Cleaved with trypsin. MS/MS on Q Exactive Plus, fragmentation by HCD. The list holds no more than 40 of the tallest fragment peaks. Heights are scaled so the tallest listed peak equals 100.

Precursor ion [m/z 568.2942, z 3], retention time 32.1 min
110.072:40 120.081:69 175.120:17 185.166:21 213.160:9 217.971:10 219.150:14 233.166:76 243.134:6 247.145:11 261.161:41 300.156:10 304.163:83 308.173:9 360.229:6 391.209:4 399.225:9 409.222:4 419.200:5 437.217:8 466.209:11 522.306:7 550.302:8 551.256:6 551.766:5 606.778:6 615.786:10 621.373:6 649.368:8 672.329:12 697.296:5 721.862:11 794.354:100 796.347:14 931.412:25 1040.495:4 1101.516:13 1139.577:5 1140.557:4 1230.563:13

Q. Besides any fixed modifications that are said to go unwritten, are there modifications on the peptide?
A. No, there is none to report.

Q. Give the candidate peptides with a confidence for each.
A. IFVIEGLHPMFDER
Reliability: 99%

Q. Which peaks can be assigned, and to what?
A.
mz,ion
175.120,y1
304.163,y2
697.296,y5
794.354,y6
931.412,y7
466.209,y7 2+
1101.516,y9
1230.563,y10
615.786,y10 2+
672.329,y11 2+
721.862,y12 2+
261.161,b2
360.229,b3
606.778,y10-H2O 2+
233.166,a2
185.166,int. VI-CO
213.160,int. VI
219.150,int. FV-CO
243.134,int. IE
247.145,int. FV
300.156,int. IEG
308.173,int. GLH
399.225,int. VIEG
437.217,int. EGLH
110.072,H immonium
120.081,F immonium

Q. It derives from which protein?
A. Phosphoribulokinase (KPPR_1, A0A8J8XAB9), residues 185 to 198; the same sequence is also encoded elsewhere (other genes: 5).

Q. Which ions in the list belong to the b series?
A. b2 and b3.